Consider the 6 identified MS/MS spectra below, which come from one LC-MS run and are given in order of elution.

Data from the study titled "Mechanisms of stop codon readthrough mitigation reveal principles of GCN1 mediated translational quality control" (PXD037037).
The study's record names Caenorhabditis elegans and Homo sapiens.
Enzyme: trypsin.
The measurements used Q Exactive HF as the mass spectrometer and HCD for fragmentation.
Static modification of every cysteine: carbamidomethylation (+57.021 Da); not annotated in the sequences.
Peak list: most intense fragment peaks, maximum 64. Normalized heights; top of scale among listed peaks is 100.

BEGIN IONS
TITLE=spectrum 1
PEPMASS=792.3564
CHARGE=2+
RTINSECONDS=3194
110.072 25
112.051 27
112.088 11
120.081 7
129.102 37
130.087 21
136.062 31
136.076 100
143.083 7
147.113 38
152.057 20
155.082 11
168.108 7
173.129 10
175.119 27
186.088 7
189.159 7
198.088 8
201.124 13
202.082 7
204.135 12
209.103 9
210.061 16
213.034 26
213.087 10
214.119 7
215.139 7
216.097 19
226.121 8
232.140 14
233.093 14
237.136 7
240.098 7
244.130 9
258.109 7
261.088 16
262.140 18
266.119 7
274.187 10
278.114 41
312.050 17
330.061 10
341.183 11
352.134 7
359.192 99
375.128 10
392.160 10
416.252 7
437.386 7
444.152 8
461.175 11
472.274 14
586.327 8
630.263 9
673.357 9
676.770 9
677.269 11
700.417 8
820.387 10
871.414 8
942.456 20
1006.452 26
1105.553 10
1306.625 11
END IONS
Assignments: {"y1": 147.11, "y2": 262.14, "y3": 359.19, "y4": 472.27, "y6": 673.36, "y7": 820.39, "y9": 1006.45, "b2": 278.11, "b3": 392.16, "y1-18": 129.10, "y1-17": 130.09, "y2-18": 244.13, "y3-18": 341.18, "y8-64": 871.41, "y9-64": 942.46, "b2-17": 261.09, "b3-17": 375.13, "b4-18": 461.18, "SL-28 internal": 173.13, "SL internal": 201.12, "NS internal": 202.08, "PD internal": 213.09, "immonium Y": 136.08}
Suggested sequence: YNNSVADM[Oxidation]NSLPDK 0.99

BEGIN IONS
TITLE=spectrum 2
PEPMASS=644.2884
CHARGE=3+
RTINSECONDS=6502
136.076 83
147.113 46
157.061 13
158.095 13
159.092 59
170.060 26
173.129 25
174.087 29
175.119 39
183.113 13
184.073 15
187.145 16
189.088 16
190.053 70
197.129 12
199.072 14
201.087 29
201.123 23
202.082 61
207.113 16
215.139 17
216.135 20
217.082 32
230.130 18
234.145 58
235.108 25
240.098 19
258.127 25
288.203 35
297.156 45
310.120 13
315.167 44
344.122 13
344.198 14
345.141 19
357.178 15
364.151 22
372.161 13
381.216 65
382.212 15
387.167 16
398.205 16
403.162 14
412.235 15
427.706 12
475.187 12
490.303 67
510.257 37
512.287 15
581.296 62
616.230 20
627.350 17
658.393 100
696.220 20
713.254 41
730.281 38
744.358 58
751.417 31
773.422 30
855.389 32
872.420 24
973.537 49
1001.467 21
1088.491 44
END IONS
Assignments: {"y1": 147.11, "y2": 234.15, "y3": 381.22, "y4": 510.26, "y5": 581.30, "y6": 744.36, "y7": 872.42, "y8": 1001.47, "y9": 1088.49, "b2": 258.13, "b3": 387.17, "b6": 730.28, "y2-18": 216.14, "y7-17": 855.39, "y7-18^2+": 427.71, "b6-17": 713.25, "a2": 230.13, "LS-28 internal": 173.13, "LS-18 internal": 183.11, "SE-28 internal": 189.09, "SE-18 internal": 199.07, "AE internal": 201.09, "LS internal": 201.12, "YA-28 internal": 207.11, "SE internal": 217.08, "YA internal": 235.11, "NLS-18 internal": 297.16, "NLS internal": 315.17, "DNN internal": 344.12, "SEQ internal": 345.14, "YAE internal": 364.15, "immonium Y": 136.08, "immonium W": 159.09}
Suggested sequence: WAEDNNLSEQYAEFSK 0.99

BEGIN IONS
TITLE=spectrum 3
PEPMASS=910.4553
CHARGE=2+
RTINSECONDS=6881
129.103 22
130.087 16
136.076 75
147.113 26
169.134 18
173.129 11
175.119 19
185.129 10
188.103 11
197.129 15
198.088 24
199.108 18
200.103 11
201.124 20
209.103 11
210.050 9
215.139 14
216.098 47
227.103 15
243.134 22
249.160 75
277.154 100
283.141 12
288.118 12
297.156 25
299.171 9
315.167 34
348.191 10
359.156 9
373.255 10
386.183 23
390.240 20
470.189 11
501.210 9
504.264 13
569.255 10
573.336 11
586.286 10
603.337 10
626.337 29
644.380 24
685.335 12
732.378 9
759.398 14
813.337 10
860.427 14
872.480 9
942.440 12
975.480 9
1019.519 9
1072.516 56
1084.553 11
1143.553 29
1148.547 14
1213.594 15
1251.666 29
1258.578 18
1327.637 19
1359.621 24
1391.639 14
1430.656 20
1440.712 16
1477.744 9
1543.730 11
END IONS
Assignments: {"y1": 147.11, "y4": 504.26, "y5": 603.34, "y6": 732.38, "y7": 860.43, "y8": 975.48, "y9": 1072.52, "y10": 1143.55, "y11": 1258.58, "y12": 1359.62, "y13": 1430.66, "y14": 1543.73, "b2": 277.15, "b3": 390.24, "y1-18": 129.10, "y1-17": 130.09, "b9-18": 942.44, "a2": 249.16, "LA internal": 185.13, "EL-28 internal": 215.14, "EL internal": 243.13, "ATD internal": 288.12, "YLA internal": 348.19, "ATDA internal": 359.16, "PDQE internal": 470.19, "PDQEV internal": 569.26, "immonium Y": 136.08}
Suggested sequence: IYLATDAPDQEVDELK 0.99

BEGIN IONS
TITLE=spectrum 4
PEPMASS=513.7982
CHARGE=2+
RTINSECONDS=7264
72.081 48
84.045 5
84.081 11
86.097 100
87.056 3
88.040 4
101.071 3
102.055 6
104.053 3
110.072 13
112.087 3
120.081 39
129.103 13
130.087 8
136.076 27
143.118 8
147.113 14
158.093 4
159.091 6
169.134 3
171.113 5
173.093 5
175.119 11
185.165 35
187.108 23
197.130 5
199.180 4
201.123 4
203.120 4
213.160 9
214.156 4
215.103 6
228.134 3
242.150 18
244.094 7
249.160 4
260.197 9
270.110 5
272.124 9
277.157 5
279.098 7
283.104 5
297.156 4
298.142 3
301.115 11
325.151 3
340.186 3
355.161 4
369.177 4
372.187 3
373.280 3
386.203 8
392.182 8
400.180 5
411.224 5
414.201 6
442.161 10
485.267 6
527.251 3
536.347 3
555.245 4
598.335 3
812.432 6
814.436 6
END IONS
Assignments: {"y1": 147.11, "y2": 260.20, "y3": 373.28, "y4": 536.35, "y6": 814.44, "b2": 213.16, "y1-18": 129.10, "y1-17": 130.09, "a2": 185.17, "LY-28 internal": 249.16, "LY internal": 277.16, "YD internal": 279.10, "LYD internal": 392.18, "YDY internal": 442.16, "LYDY internal": 555.25, "immonium V": 72.08, "immonium K-17": 84.08, "immonium L/I": 86.10, "immonium D": 88.04, "immonium Y": 136.08}
Suggested sequence: VLYDYLLK 0.99

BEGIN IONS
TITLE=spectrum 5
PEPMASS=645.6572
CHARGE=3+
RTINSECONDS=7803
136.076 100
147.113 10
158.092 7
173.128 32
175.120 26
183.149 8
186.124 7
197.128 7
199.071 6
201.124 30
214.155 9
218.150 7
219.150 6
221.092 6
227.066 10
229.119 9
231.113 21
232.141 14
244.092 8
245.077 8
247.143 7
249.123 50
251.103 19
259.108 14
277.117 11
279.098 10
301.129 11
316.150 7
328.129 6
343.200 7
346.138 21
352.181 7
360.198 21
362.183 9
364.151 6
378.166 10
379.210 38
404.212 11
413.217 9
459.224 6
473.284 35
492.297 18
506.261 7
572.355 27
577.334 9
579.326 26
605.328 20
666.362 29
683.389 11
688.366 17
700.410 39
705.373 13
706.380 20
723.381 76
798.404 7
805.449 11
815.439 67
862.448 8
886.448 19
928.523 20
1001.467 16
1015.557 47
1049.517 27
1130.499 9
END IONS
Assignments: {"y1": 175.12, "y2": 232.14, "y3": 379.21, "y4": 492.30, "y5": 579.33, "y6": 666.36, "y7": 723.38, "y8": 886.45, "y9": 1001.47, "y10": 1130.50, "b3": 343.20, "b4": 506.26, "b5": 605.33, "b6": 706.38, "b7": 805.45, "b9": 1049.52, "y1-17": 158.09, "y3-17": 362.18, "y7-18": 705.37, "b6-18": 688.37, "a5": 577.33, "VT-28 internal": 173.13, "VT internal": 201.12, "YG internal": 221.09, "ED-18 internal": 227.07, "VE internal": 229.12, "ED internal": 245.08, "DY-28 internal": 251.10, "DY internal": 279.10, "VDY internal": 378.17, "immonium Y": 136.08}
Suggested sequence: KVDYVTVEDYGSSIFGR 0.99

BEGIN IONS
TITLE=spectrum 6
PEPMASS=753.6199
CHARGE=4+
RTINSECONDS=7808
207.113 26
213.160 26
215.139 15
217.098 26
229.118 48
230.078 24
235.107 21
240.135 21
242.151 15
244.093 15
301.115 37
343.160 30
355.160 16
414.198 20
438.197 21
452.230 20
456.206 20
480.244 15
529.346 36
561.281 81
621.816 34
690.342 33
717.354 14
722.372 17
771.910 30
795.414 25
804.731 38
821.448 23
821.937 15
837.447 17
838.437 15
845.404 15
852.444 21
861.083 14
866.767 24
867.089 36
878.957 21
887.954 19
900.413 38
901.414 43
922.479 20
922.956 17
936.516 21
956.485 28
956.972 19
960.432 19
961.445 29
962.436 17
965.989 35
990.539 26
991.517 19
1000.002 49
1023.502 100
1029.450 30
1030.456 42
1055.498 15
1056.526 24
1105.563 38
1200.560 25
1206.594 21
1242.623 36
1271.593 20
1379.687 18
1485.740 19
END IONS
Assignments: {"y4": 529.35, "y8": 990.54, "y9": 1105.56, "y10": 1242.62, "y10^2+": 621.82, "y11": 1379.69, "y11^2+": 690.34, "y13^2+": 795.41, "y14^2+": 852.44, "y15^2+": 887.95, "y16^2+": 956.49, "y17^2+": 1000.00, "y21^2+": 1206.59, "y21^3+": 804.73, "y22^3+": 866.77, "b2": 229.12, "b3": 343.16, "b4": 414.20, "y15-18^2+": 878.96, "DNA internal": 301.12}
Suggested sequence: IDNAWGNEISHANPLHHDQAFDLQIR 0.99